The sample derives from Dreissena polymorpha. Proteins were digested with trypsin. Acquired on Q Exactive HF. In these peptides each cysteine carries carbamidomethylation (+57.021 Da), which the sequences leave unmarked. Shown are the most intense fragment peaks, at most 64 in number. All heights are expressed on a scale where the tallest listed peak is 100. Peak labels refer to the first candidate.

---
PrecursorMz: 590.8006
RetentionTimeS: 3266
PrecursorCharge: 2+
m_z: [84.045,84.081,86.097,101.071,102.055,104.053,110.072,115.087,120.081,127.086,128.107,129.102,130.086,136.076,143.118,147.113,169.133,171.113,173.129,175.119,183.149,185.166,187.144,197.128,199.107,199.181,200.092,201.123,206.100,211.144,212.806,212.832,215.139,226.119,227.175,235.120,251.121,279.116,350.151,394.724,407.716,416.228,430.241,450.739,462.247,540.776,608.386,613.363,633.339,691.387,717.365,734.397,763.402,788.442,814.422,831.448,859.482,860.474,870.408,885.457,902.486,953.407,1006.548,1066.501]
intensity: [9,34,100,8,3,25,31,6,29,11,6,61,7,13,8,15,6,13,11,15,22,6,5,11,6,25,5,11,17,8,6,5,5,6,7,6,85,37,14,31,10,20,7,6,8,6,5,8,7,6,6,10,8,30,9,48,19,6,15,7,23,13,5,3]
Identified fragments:
y1 +R: 175.12
y3 +TW: 462.25
y4 +K[+43.0058]: 633.34
y5 +T: 734.40
y6 +P: 831.45
y6²⁺: 416.23
y7 +A: 902.49
b2 +MF: 279.12
b3 +A: 350.15
y5-NH3: 717.37
y6-NH3: 814.42
y6-NH3²⁺: 407.72
y7-NH3: 885.46
a2: 251.12
immonium M: 104.05
immonium F: 120.08
Best match: MFAPTK[+43.0058]TWR
How sure: high, 90%
Mods: carbamylation on K6
Elemental formula: C54H81N15O13S
Theoretical neutral mass: 1179.5859 Da
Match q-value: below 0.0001
Protein's organism: Dreissena polymorpha
Residues the ladder does not order: M1-F2, T7-W8